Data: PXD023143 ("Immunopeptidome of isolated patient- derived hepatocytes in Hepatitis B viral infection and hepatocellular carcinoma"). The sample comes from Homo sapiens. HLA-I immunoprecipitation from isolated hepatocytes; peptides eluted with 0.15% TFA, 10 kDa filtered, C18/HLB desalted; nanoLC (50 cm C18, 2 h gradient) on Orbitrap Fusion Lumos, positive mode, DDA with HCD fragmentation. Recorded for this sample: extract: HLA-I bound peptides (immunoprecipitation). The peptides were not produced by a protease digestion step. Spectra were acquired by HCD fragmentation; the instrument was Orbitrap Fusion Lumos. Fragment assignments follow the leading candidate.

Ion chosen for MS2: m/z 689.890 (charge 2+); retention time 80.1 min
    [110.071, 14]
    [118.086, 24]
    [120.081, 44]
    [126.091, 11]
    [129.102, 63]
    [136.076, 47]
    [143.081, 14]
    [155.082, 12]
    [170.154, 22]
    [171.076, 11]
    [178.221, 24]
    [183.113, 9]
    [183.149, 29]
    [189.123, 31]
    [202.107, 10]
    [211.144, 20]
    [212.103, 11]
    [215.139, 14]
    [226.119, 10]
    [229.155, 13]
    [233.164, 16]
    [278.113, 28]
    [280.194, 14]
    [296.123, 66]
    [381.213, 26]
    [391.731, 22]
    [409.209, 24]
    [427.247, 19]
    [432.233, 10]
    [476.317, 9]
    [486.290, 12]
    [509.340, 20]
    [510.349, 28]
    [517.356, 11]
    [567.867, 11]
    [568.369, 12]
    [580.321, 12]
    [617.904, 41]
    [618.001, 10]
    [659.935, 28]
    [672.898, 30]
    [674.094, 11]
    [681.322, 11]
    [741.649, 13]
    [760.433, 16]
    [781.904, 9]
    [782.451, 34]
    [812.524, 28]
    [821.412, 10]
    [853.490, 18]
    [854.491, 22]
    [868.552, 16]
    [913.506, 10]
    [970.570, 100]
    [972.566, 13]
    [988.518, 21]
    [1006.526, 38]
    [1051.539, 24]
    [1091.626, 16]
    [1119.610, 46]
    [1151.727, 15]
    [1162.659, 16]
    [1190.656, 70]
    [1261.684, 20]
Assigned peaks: 118.086 (y1+ +V); 189.123 (y2+ +A); 760.433 (y8+); 970.570 (y10+ +PL); 296.123 (b3+ +[Gln->pyro-Glu]-QSP); 409.209 (b4+ +L); 1006.526 (b10+); 1119.610 (b11+ +L); 1190.656 (b12+ +A); 1261.684 (b13+ +A); 278.113 (b3-H2O+); 988.518 (b10-H2O+); 171.076 (a2+); 381.213 (a4+); 1091.626 (a11+); 1162.659 (a12+)
Match: [Gln->pyro-Glu]-QSPLPLSRGSLAAV, 99%
Modifications: cyclisation to pyroglutamate on the N-terminus; Intensity explained: 38%; Cleavages seen: 7 of 13; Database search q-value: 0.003; Taxon: Homo sapiens; Residues the ladder does not order: Q1-P3, P5-L6, S7-S10